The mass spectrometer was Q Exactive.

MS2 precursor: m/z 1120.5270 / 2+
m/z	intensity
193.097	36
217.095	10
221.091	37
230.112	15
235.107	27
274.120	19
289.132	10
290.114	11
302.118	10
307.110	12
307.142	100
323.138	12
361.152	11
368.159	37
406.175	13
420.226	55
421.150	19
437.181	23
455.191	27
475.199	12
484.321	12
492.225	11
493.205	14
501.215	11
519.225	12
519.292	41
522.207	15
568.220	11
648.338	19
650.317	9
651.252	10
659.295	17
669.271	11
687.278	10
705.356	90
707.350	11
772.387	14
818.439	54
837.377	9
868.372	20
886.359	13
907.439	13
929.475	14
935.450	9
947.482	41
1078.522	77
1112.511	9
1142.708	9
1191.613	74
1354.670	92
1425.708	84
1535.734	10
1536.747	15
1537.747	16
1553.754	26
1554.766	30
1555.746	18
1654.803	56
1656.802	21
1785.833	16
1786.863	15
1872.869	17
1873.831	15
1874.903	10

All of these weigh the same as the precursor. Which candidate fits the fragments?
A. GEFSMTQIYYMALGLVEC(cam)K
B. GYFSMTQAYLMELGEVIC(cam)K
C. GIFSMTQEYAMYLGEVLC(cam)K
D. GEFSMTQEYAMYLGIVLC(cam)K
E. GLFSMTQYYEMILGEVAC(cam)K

Answer: B
A count of matched b and y ions gives 5 for A, 19 for B, 8 for C, 3 for D and 1 for E.

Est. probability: 99%
Explained peaks:
307.142  y2
420.226  y3
519.292  y4
648.338  y5
705.356  y6
818.439  y7
947.482  y8
1078.522  y9
1191.613  y10
1354.670  y11
1425.708  y12
1553.754  y13
1654.803  y14
1785.833  y15
1872.869  y16
221.091  b2
368.159  b3
455.191  b4
687.278  b6
289.132  y2-H2O
290.114  y2-NH3
929.475  y8-H2O
1536.747  y13-NH3
437.181  b4-H2O
568.220  b5-H2O
669.271  b6-H2O
868.372  b8-H2O
193.097  a2
217.095  int. FS-H2O
230.112  int. TQ
235.107  int. FS
274.120  int. IC(cam)
361.152  int. MTQ
1537.747  y13-NH3 13C
1554.766  y13 13C
1555.746  y13 13C2
1786.863  y15 13C